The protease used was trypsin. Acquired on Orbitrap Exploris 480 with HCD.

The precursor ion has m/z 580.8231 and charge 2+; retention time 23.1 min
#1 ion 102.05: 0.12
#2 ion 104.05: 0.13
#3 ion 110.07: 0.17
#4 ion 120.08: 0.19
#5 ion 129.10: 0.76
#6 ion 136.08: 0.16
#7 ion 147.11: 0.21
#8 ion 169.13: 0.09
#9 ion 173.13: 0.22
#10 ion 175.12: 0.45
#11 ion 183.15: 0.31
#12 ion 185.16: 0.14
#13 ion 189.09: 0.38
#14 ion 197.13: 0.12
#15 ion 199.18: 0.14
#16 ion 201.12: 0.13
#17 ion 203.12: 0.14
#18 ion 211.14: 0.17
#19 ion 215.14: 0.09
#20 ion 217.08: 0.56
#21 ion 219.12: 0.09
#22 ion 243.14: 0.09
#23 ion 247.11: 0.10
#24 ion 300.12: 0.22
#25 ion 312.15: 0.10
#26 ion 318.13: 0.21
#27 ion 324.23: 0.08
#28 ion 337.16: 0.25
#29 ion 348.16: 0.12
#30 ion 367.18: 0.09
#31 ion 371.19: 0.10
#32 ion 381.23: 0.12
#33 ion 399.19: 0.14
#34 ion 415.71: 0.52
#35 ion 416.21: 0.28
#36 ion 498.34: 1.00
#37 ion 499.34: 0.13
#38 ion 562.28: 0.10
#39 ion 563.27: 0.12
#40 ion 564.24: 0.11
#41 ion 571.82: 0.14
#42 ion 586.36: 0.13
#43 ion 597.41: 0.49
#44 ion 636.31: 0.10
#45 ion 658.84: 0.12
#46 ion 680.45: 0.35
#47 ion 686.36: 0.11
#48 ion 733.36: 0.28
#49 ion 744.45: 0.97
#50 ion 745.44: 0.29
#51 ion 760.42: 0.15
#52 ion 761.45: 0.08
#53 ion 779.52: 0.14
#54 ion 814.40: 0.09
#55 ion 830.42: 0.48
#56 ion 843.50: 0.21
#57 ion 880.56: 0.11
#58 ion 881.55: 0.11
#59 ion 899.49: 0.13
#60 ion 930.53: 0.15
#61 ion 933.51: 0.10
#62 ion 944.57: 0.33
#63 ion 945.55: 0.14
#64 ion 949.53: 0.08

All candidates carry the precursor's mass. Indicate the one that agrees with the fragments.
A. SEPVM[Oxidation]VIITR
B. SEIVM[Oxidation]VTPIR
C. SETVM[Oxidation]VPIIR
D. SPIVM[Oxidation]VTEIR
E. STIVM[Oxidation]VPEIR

SETVM[Oxidation]VPIIR, listed as C. b and y ions that find a matching peak: 3 for A, 3 for B, 8 for C, 1 for D and 2 for E.

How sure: 99%
What each peak is: 498.34 -> y4; 744.45 -> y6; 217.08 -> b2; 597.41 -> y5; 175.12 -> y1; 189.09 -> a2; 680.45 -> y6-CH4SO; 944.57 -> y8; 300.12 -> b3-H2O; 318.13 -> b3; 571.82 -> p-H2O++; 779.52 -> y7-CH4SO; 399.19 -> b4-H2O; 104.05 -> imm M; 102.05 -> imm E; 348.16 -> int TVM[Oxidation]; 564.24 -> b5; 324.23 -> int PII